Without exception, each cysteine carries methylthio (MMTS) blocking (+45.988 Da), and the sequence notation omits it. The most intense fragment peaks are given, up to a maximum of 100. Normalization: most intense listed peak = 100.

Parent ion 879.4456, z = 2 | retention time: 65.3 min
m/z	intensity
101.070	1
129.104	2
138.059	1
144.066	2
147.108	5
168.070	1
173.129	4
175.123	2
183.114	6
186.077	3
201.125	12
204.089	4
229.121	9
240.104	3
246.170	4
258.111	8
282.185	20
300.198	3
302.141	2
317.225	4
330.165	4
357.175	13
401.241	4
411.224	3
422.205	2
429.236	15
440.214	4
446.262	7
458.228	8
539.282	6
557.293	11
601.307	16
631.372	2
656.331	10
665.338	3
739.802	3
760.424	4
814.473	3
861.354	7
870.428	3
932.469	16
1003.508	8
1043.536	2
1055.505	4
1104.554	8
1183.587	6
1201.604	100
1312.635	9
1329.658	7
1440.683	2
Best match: VTVEQPTAGDENSLAVK
Assignment confidence: near certain
Molecular formula: C74H124N20O29
Precursor error: -4.4 ppm
Intensity explained: 81%
Cleavages seen: 9 of 16
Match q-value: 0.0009
Protein match: Ubiquitin-like domain-containing protein (HPBE_LOCUS23452, A0A183GL83)
Measured neutral mass: 1756.877 Da
Order not fixed by the main ion series: V1-T2, G9-D10, N12-K17
Fragment assignments: Imm-Q = 101.07, y1-H2O = 129.10, a2 = 173.13, b2-H2O = 183.11, b2 = 201.13, internal VE = 229.12, b3-H2O = 282.19, b3 = 300.20, internal TVE = 330.17, internal VEQ = 357.18, a4 = 401.24, b4-H2O = 411.22, b4 = 429.24, y9-NH3(2+) = 458.23, b5-H2O = 539.28, b5 = 557.29, y12(2+) = 601.31, y6 = 631.37, y13-H2O(2+) = 656.33, y13(2+) = 665.34, y7 = 760.42, y9 = 932.47, y10 = 1003.51, y11 = 1104.55, y12-H2O = 1183.59, y12 = 1201.60, y13-NH3 = 1312.64, y13 = 1329.66, y14-H2O = 1440.68

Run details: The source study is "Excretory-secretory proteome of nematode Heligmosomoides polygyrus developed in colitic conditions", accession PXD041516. The sample is from Heligmosomoides polygyrus bakeri. Sample conditions: material: excretory-secretory products; time: L4 stage (6 days post infection). The peptides result from digestion with trypsin. Data were collected on LTQ Orbitrap Elite.